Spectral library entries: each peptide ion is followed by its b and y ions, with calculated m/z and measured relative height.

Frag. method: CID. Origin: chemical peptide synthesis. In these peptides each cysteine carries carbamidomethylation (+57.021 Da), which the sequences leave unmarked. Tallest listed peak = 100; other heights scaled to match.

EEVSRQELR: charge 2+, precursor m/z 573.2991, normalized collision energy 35
BEGIN PEAKS
(175.119, 10) [y1]
(259.092, 4) [b2]
(273.156, 1) [y4++]
(288.203, 97) [y2]
(301.151, 1) [b5++]
(351.206, 1) [y5++]
(358.161, 1) [b3]
(365.180, 1) [b6++]
(394.722, 2) [y6++]
(417.246, 4) [y3]
(429.701, 1) [b7++]
(444.257, 52) [y7++]
(486.243, 1) [b8++]
(508.778, 40) [y8++]
(545.304, 14) [y4]
(601.294, 7) [b5]
(701.405, 2) [y5]
(729.353, 9) [b6]
(788.437, 1) [y6]
(858.395, 100) [b7]
(887.506, 1) [y7]
(971.479, 18) [b8]
(1016.548, 1) [y8]
END PEAKS

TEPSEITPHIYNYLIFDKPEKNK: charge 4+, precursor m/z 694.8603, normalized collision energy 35
BEGIN PEAKS
(231.098, 100) [b2]
(248.485, 1) [y6+++]
(261.156, 2) [y2]
(286.828, 1) [y7+++]
(308.177, 1) [y5++]
(328.150, 1) [b3]
(372.224, 12) [y6++]
(373.545, 2) [y9+++]
(389.251, 4) [y3]
(411.240, 2) [y10+++]
(415.182, 1) [b4]
(465.594, 1) [y11+++]
(496.738, 1) [b9++]
(503.272, 3) [y8++]
(503.608, 3) [y12+++]
(518.293, 1) [y4]
(544.225, 4) [b5]
(553.280, 2) [b10++]
(557.963, 1) [y13+++]
(615.346, 6) [y5]
(616.356, 7) [y10++]
(634.812, 4) [b11++]
(641.344, 13) [y15+++]
(657.309, 9) [b6]
(697.888, 1) [y11++]
(721.365, 2) [b18+++]
(743.441, 7) [y6]
(745.072, 20) [y18+++]
(754.909, 3) [y12++]
(758.357, 3) [b7]
(773.365, 4) [b13++]
(796.730, 4) [b20+++]
(817.097, 25) [y20+++]
(836.441, 13) [y13++]
(839.428, 1) [b21+++]
(855.409, 3) [b8]
(858.468, 3) [y7]
(877.443, 7) [b22+++]
(886.449, 15) [b15++]
(892.462, 11) [y22+++]
(892.983, 11) [y14++]
(961.512, 5) [y15++]
(1005.536, 1) [y8]
(1010.039, 32) [y16++]
(1017.496, 4) [b17++]
(1060.562, 14) [y17++]
(1081.544, 1) [b18++]
(1105.552, 1) [b10]
(1117.104, 4) [y18++]
(1118.620, 1) [y9]
(1181.626, 5) [y19++]
(1225.142, 2) [y20++]
(1258.639, 1) [b21++]
(1382.659, 1) [b12]
END PEAKS

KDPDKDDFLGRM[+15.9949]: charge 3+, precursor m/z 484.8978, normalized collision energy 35
BEGIN PEAKS
(166.053, 2) [y1]
(171.095, 1) [b3++]
(190.092, 1) [y3++]
(228.608, 2) [b4++]
(244.129, 16) [b2]
(246.634, 1) [y4++]
(292.656, 1) [b5++]
(320.168, 1) [y5++]
(322.154, 2) [y2]
(341.182, 6) [b3]
(377.681, 1) [y6++]
(379.176, 58) [y3]
(435.195, 1) [y7++]
(456.209, 15) [b4]
(492.260, 38) [y4]
(556.756, 10) [y9++]
(566.269, 2) [b10++]
(584.304, 7) [b5]
(639.328, 45) [y5]
(644.320, 13) [b11++]
(662.796, 100) [y11++]
(699.331, 3) [b6]
(754.355, 14) [y6]
(814.358, 4) [b7]
(869.382, 10) [y7]
(961.426, 1) [b8]
(997.477, 2) [y8]
(1074.510, 1) [b9]
(1112.504, 1) [y9]
END PEAKS

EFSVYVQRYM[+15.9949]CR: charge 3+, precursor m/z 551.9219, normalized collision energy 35
BEGIN PEAKS
(168.078, 1) [y2++]
(175.119, 1) [y1]
(241.596, 1) [y3++]
(277.118, 1) [b2]
(323.128, 1) [y4++]
(335.150, 1) [y2]
(364.150, 1) [b3]
(401.178, 5) [y5++]
(463.219, 1) [b4]
(465.208, 16) [y6++]
(482.185, 1) [y3]
(505.259, 1) [b8++]
(514.742, 17) [y7++]
(586.790, 1) [b9++]
(596.273, 100) [y8++]
(626.282, 1) [b5]
(645.808, 5) [y9++]
(660.308, 1) [b10++]
(689.324, 11) [y10++]
(725.350, 1) [b6]
(740.323, 1) [b11++]
(853.409, 1) [b7]
(929.408, 1) [y6]
(1028.476, 1) [y7]
END PEAKS

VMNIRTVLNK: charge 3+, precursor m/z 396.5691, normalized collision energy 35
BEGIN PEAKS
(147.113, 1) [y1]
(187.624, 1) [y3++]
(231.116, 6) [b2]
(237.158, 1) [y4++]
(261.156, 1) [y2]
(287.682, 1) [y5++]
(307.676, 3) [b5++]
(345.159, 1) [b3]
(358.200, 1) [b6++]
(365.732, 1) [y6++]
(374.240, 2) [y3]
(407.734, 1) [b7++]
(422.274, 4) [y7++]
(458.243, 1) [b4]
(464.276, 1) [b8++]
(473.308, 1) [y4]
(479.296, 100) [y8++]
(521.297, 1) [b9++]
(544.816, 31) [y9++]
(574.356, 2) [y5]
(614.344, 1) [b5]
(715.392, 1) [b6]
(730.457, 1) [y6]
(814.460, 1) [b7]
(927.544, 1) [b8]
END PEAKS

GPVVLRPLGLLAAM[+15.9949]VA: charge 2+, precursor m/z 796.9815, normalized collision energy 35
BEGIN PEAKS
(254.150, 1) [b3]
(336.159, 5) [y3]
(353.218, 2) [b4]
(407.196, 4) [y4]
(445.285, 1) [b9++]
(466.302, 4) [b5]
(478.233, 4) [y5]
(558.369, 1) [b11++]
(564.334, 1) [y11++]
(591.317, 9) [y6]
(593.887, 3) [b12++]
(622.404, 22) [b6]
(629.406, 11) [b13++]
(670.410, 3) [y13++]
(702.923, 86) [b14++]
(704.401, 4) [y7]
(719.456, 1) [b7]
(719.944, 1) [y14++]
(752.458, 100) [b15++]
(761.423, 10) [y8]
(768.471, 4) [y15++]
(832.540, 10) [b8]
(874.507, 1) [y9]
(889.562, 2) [b9]
(971.559, 21) [y10]
(1002.646, 12) [b10]
(1115.730, 18) [b11]
(1127.661, 9) [y11]
(1186.767, 19) [b12]
(1240.745, 4) [y12]
(1257.804, 14) [b13]
(1339.813, 2) [y13]
(1404.840, 1) [b14]
(1438.881, 1) [y14]
(1503.908, 1) [b15]
END PEAKS

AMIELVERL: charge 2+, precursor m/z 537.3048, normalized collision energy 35
BEGIN PEAKS
(203.085, 8) [b2]
(258.661, 1) [y4++]
(288.203, 9) [y2]
(315.203, 1) [y5++]
(316.169, 5) [b3]
(379.724, 1) [y6++]
(417.246, 19) [y3]
(436.266, 21) [y7++]
(445.212, 9) [b4]
(471.758, 100) [b8++]
(501.786, 2) [y8++]
(516.314, 23) [y4]
(558.296, 11) [b5]
(629.398, 16) [y5]
(657.364, 11) [b6]
(758.441, 17) [y6]
(786.407, 6) [b7]
(871.525, 14) [y7]
(942.508, 11) [b8]
(1002.565, 1) [y8]
END PEAKS

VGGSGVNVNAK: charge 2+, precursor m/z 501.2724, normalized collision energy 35
BEGIN PEAKS
(147.113, 4) [y1]
(157.097, 12) [b2]
(214.119, 8) [b3]
(218.150, 18) [y2]
(273.156, 10) [y5++]
(301.151, 23) [b4]
(332.193, 33) [y3]
(351.201, 4) [y7++]
(358.172, 12) [b5]
(394.717, 8) [y8++]
(423.227, 57) [y9++]
(431.261, 17) [y4]
(451.738, 38) [y10++]
(457.241, 35) [b6]
(545.304, 100) [y5]
(571.283, 8) [b7]
(644.373, 36) [y6]
(670.352, 17) [b8]
(701.394, 89) [y7]
(784.395, 10) [b9]
(788.426, 24) [y8]
(845.448, 57) [y9]
(855.432, 27) [b10]
(902.469, 58) [y10]
END PEAKS

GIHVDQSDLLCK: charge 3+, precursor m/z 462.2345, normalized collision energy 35
BEGIN PEAKS
(147.113, 6) [y1]
(171.113, 3) [b2]
(204.124, 1) [b4++]
(261.637, 3) [b5++]
(267.159, 11) [y4++]
(307.143, 18) [y2]
(308.172, 5) [b3]
(324.673, 16) [y5++]
(325.666, 12) [b6++]
(368.189, 22) [y6++]
(369.182, 28) [b7++]
(407.240, 2) [b4]
(420.228, 100) [y3]
(426.696, 63) [b8++]
(432.218, 12) [y7++]
(483.238, 43) [b9++]
(522.267, 13) [b5]
(533.312, 49) [y4]
(539.266, 4) [y9++]
(539.780, 10) [b10++]
(619.795, 10) [b11++]
(648.339, 37) [y5]
(650.326, 20) [b6]
(664.337, 1) [y11++]
(735.371, 26) [y6]
(737.358, 9) [b7]
(852.385, 19) [b8]
(965.469, 2) [b9]
(1078.553, 1) [b10]
END PEAKS

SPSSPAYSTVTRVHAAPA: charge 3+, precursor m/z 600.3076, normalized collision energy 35
BEGIN PEAKS
(185.092, 4) [b2]
(187.108, 11) [y2]
(258.145, 3) [y3]
(272.124, 1) [b3]
(283.158, 1) [y6++]
(329.182, 2) [y4]
(359.156, 3) [b4]
(361.209, 1) [y7++]
(411.733, 1) [y8++]
(456.209, 1) [b5]
(461.267, 1) [y9++]
(466.241, 3) [y5]
(527.246, 7) [b6]
(565.309, 17) [y6]
(636.838, 5) [y12++]
(667.341, 3) [b13++]
(672.357, 6) [y13++]
(690.309, 3) [b7]
(720.883, 47) [y14++]
(721.410, 47) [y7]
(735.870, 9) [b14++]
(764.399, 20) [y15++]
(771.389, 21) [b15++]
(777.341, 2) [b8]
(806.908, 100) [b16++]
(807.915, 92) [y16++]
(822.458, 2) [y8]
(855.434, 8) [b17++]
(856.442, 8) [y17++]
(878.389, 1) [b9]
(921.526, 1) [y9]
(977.457, 1) [b10]
(1022.574, 1) [y10]
(1078.505, 1) [b11]
(1109.606, 1) [y11]
(1333.675, 1) [b13]
(1343.707, 1) [y13]
END PEAKS

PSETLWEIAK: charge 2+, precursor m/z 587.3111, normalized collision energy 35
BEGIN PEAKS
(185.092, 12) [b2]
(218.150, 11) [y2]
(314.135, 14) [b3]
(331.234, 16) [y3]
(380.224, 1) [y6++]
(415.182, 16) [b4]
(460.277, 32) [y4]
(495.269, 1) [y8++]
(528.266, 22) [b5]
(538.785, 1) [y9++]
(646.356, 100) [y5]
(714.346, 18) [b6]
(759.440, 44) [y6]
(843.388, 17) [b7]
(860.488, 67) [y7]
(956.472, 12) [b8]
(989.530, 77) [y8]
(1027.510, 10) [b9]
(1076.562, 67) [y9]
END PEAKS